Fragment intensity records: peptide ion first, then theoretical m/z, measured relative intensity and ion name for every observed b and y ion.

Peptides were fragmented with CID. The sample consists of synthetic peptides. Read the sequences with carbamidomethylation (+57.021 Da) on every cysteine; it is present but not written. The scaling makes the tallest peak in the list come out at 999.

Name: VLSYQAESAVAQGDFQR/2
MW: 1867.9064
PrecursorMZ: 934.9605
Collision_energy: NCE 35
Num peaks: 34
300.19 5 b3
303.18 20 y2
450.25 156 y3
463.26 5 b4
496.25 2 y9 2+
565.27 94 y4
591.31 39 b5
604.29 10 y11 2+
622.29 523 y5
662.35 39 b6
703.84 11 y13 2+
750.35 371 y6
785.37 63 y14 2+
791.39 69 b7
821.39 999 y7
828.88 35 y15 2+
878.43 42 b8
885.43 16 y16 2+
920.46 347 y8
949.46 89 b9
991.50 166 y9
1048.53 284 b10
1078.53 251 y10
1119.57 142 b11
1207.57 152 y11
1247.63 149 b12
1278.61 165 y12
1304.65 32 b13
1406.67 46 y13
1419.68 50 b14
1566.74 21 b15
1569.73 5 y14
1656.76 8 y15
1694.80 27 b16

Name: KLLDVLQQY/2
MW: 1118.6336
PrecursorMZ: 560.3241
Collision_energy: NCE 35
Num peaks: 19
182.08 212 y1
242.19 69 b2
285.19 1 b5 2+
310.14 453 y2
341.73 51 b6 2+
355.27 261 b3
405.76 193 b7 2+
438.20 293 y3
469.79 833 b8 2+
470.30 833 b4
551.28 720 y4
569.37 786 b5
650.35 146 y5
682.45 869 b6
765.38 201 y6
810.51 999 b7
878.46 65 y7
938.57 658 b8
991.55 4 y8

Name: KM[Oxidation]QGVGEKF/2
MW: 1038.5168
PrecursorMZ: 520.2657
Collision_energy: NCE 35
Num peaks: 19
166.09 77 y1
231.11 12 b4 2+
276.14 93 b2
294.18 263 y2
382.70 4 y7 2+
404.20 43 b3
423.22 28 y3
437.73 85 b8 2+
456.22 61 y8 2+
461.22 45 b4
480.25 404 y4
560.29 333 b5
579.31 35 y5
617.31 100 b6
636.34 134 y6
746.35 999 b7
764.39 130 y7
874.45 190 b8
911.43 406 y8

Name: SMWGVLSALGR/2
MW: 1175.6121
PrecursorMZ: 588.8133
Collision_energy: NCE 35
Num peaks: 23
175.12 14 y1
219.08 44 b2
232.14 147 y2
252.15 1 y5 2+
345.22 194 y3
358.23 2 y7 2+
405.16 98 b3
416.26 298 y4
462.18 90 b4
479.78 999 y9 2+
503.29 517 y5
545.30 23 y10 2+
561.25 348 b5
616.38 699 y6
674.33 267 b6
715.45 118 y7
761.37 171 b7
772.47 385 y8
832.40 71 b8
945.49 174 b9
958.55 321 y9
1002.51 36 b10
1089.59 1 y10

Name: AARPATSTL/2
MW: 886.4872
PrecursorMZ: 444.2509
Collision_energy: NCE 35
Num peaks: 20
132.10 144 y1
143.08 23 b2
233.15 459 y2
234.14 66 b5 2+
299.18 544 b3
320.18 199 y3
328.18 36 b7 2+
373.21 29 y7 2+
378.70 999 b8 2+
396.24 17 b4
408.73 45 y8 2+
421.23 335 y4
467.27 180 b5
492.27 1 y5
568.32 459 b6
589.32 505 y6
655.35 511 b7
745.42 66 y7
756.40 975 b8
816.46 3 y8

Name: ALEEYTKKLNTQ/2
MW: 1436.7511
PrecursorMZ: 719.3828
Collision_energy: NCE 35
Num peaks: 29
248.12 164 y2
314.17 115 b3
362.17 97 y3
366.22 2 y6 2+
416.75 42 y7 2+
443.21 238 b4
475.25 104 y4
482.26 7 b8 2+
498.28 161 y8 2+
538.80 12 b9 2+
562.80 626 y9 2+
595.82 122 b10 2+
603.35 645 y5
606.28 190 b5
627.32 819 y10 2+
646.35 366 b11 2+
683.86 367 y11 2+
707.32 127 b6
731.44 453 y6
832.49 999 y7
835.42 72 b7
963.51 344 b8
995.55 785 y8
1076.60 505 b9
1124.59 305 y9
1190.64 390 b10
1253.64 156 y10
1291.69 122 b11
1366.72 2 y11

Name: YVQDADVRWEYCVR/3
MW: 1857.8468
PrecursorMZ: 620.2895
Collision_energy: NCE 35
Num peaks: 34
175.12 1 y1
217.61 2 y3 2+
263.14 71 b2
274.19 3 y2
299.14 4 y4 2+
391.20 28 b3
434.22 7 y3
456.71 10 y6 2+
474.23 11 b8 2+
506.22 23 b4
534.76 31 y7 2+
567.27 14 b9 2+
577.26 21 b5
584.29 261 y8 2+
597.28 38 y4
631.79 8 b10 2+
641.80 62 y9 2+
677.32 74 y10 2+
692.29 57 b6
713.33 7 b11 2+
726.32 9 y5
734.84 260 y11 2+
791.36 89 b7
793.34 5 b12 2+
798.86 999 y12 2+
842.87 10 b13 2+
848.40 48 y13 2+
912.40 7 y6
947.46 3 b8
1068.50 1 y7
1133.54 1 b9
1167.57 1 y8
1262.58 1 b10
1282.60 1 y9

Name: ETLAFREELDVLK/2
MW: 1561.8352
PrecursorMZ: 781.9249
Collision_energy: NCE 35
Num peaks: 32
231.10 5 b2
260.20 123 y2
344.18 15 b3
359.27 344 y3
415.22 26 b4
423.23 5 y7 2+
424.22 3 b7 2+
474.29 76 y4
545.28 24 b9 2+
562.29 17 b5
574.82 15 y9 2+
587.38 159 y5
602.80 64 b10 2+
610.34 38 y10 2+
652.33 56 b11 2+
666.88 82 y11 2+
708.87 29 b12 2+
716.42 55 y6
717.40 413 y12 2+
718.39 154 b6
845.46 51 y7
847.43 81 b7
976.47 212 b8
1001.56 36 y8
1089.56 124 b9
1148.63 47 y9
1204.58 999 b10
1219.67 34 y10
1303.65 538 b11
1332.75 15 y11
1416.74 462 b12
1433.80 9 y12

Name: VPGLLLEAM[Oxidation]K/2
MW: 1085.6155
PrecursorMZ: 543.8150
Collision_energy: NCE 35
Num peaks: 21
197.13 19 b2
254.15 14 b3
294.15 7 y2
304.16 1 y5 2+
360.70 5 y6 2+
365.19 41 y3
367.23 42 b4
417.24 1 y7 2+
445.75 3 y8 2+
480.32 48 b5
494.23 999 y4
494.28 999 y9 2+
593.40 27 b6
607.31 142 y5
720.40 182 y6
722.44 29 b7
793.48 11 b8
833.48 22 y7
890.50 146 y8
940.52 21 b9
987.55 36 y9

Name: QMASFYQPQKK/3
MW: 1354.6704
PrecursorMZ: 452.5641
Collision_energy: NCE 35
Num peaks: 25
138.11 2 y2 2+
147.11 24 y1
202.14 5 y3 2+
250.66 160 y4 2+
260.11 37 b2
275.21 20 y2
314.69 66 y5 2+
331.14 9 b3
396.22 573 y6 2+
403.27 34 y3
418.18 20 b4
469.76 371 y7 2+
500.32 519 y4
513.27 597 y8 2+
548.79 999 y9 2+
565.24 124 b5
605.29 104 b10 2+
614.31 97 y10 2+
628.38 61 y5
728.31 14 b6
791.44 34 y6
856.37 3 b7
938.51 1 y7
1025.54 1 y8
1081.48 2 b9